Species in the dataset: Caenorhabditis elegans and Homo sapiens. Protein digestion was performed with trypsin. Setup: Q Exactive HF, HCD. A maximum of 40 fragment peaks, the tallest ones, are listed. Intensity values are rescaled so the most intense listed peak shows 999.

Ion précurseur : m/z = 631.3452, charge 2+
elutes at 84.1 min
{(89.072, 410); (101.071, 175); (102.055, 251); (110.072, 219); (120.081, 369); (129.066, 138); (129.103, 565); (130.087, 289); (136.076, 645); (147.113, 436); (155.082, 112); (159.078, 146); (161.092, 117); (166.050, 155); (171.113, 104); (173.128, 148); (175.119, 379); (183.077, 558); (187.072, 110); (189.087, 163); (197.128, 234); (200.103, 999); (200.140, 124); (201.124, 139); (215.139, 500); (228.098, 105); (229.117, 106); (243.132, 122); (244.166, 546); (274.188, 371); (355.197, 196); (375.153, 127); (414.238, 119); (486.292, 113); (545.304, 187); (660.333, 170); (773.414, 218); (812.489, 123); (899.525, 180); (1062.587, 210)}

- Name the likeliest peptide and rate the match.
  AQYSGGLVLEPK (prob. 99%)

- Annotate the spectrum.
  [(101.071, "imm Q"), (102.055, "imm E"), (129.103, "y1-H2O"), (130.087, "y1-NH3"), (136.076, "imm Y"), (147.113, "y1"), (171.113, "int GL"), (183.077, "b2-NH3"), (200.103, "b2"), (215.139, "int LE-CO"), (243.132, "int LE"), (244.166, "y2"), (355.197, "y3-H2O"), (486.292, "y4"), (812.489, "y8"), (899.525, "y9"), (1062.587, "y10")]

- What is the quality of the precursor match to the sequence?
  Against the calculated m/z of 631.3430, the error is +3.5 ppm.

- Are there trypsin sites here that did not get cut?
  Missed sites: 0.

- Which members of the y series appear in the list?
  y1, y2, y4, y8, y9 and y10.

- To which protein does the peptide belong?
  DNA polymerase (pola-1, C7IVS4, Caenorhabditis elegans), residues 815 to 826.